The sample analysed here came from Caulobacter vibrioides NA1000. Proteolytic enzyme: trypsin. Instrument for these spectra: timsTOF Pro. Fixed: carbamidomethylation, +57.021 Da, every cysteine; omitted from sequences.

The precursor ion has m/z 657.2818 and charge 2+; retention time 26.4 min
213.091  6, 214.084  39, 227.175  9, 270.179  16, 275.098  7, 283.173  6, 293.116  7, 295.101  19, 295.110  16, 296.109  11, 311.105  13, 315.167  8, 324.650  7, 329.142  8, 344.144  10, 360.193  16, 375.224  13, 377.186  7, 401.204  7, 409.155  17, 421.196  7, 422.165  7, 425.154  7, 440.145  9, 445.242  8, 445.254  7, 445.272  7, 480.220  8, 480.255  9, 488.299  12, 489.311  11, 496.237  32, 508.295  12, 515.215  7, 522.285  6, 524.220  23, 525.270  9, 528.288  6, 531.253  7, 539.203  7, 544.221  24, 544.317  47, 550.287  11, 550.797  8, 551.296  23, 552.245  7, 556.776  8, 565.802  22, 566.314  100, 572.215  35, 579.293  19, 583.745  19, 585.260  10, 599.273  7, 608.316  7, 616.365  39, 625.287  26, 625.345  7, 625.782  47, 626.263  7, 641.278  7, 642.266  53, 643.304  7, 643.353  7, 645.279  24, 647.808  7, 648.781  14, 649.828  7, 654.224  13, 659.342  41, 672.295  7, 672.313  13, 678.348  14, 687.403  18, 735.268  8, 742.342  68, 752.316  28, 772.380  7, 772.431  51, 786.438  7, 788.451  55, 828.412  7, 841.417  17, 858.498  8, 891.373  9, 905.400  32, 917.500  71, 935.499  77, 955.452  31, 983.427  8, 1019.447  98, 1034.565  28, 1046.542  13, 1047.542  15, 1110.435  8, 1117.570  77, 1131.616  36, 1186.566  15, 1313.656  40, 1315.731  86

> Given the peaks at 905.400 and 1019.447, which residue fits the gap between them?
A residue mass of 114.043, that of asparagine (N), matches the observed gap of 114.047.

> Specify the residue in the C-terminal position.
K = lysine.

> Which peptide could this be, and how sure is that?
FM[+15.9949]NYVM[+15.9949]YEGK, probability 0.99

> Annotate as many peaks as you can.
496.24 y4
742.34 y6
905.40 y7
1019.45 y8
583.75 y9 2+
295.11 b2
409.16 b3
572.22 b4
315.17 y3-H2O
678.35 y6-CH4SO
955.45 y8-CH4SO
544.22 a4